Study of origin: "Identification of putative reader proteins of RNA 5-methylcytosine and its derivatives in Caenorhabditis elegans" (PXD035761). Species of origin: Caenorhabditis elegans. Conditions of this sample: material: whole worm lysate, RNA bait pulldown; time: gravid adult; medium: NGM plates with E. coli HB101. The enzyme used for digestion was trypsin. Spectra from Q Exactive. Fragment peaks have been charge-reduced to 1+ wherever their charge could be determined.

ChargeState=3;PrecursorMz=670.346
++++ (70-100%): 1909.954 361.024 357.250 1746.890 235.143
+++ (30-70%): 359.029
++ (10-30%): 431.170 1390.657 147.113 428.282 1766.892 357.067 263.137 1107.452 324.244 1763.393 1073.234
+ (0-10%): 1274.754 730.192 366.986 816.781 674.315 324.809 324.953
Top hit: VYGEEYRLEDDVIAPLK (0.90)
Explained intensity: 56% | Taxon: Caenorhabditis elegans | Observed mass: 2008.016 Da | Order taken from the database: G3-I13, P15-L16
Assigned peaks:
y16	1909.954
y3	357.250
y15	1746.890
a2	235.143
y1	147.113
y4	428.282
b2	263.137